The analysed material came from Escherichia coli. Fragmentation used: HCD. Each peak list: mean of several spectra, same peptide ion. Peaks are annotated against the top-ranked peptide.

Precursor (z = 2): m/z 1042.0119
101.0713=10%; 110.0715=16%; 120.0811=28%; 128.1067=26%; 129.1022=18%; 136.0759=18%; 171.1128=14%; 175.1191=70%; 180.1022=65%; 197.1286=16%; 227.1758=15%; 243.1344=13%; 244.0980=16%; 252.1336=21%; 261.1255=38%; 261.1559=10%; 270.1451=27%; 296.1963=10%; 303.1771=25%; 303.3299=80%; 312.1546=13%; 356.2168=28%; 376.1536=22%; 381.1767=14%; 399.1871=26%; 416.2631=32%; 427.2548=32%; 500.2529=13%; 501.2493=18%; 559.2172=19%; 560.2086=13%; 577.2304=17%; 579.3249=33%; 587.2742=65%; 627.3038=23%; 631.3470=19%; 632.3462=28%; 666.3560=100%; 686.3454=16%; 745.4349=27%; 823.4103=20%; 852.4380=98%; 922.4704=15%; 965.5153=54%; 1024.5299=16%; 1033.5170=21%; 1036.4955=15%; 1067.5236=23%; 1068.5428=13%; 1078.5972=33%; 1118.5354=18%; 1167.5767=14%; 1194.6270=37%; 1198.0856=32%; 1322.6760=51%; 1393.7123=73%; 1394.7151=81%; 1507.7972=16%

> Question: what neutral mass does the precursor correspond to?
2082.009 Da, the result of (m/z minus 1.00728) times 2.

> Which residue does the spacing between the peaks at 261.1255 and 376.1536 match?
Delta = 115.0281; match: aspartate (D) (residue mass 115.0269).

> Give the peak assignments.
y1 (175.1191) | y2 (303.1771) | y3 (416.2631) | y4 (579.3249) | y5 (666.3560) | y6 (852.4380) | y7 (965.5153) | y8 (1078.5972) | y10 (1322.6760) | y11 (1393.7123) | b2 (261.1255) | b3 (376.1536) | b5 (577.2304) | b2-CH4SO (197.1286) | b3-CH4SO (312.1546) | b5-H2O (559.2172) | b5-NH3 (560.2086) | b11-CH4SO (1167.5767) | internal LL (227.1758) | immonium Q (101.0713) | immonium Y (136.0759) | y11 iso1 (1394.7151)

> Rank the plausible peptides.
- LM[+15.9949]DNSLAEDLLWSYLQR (high)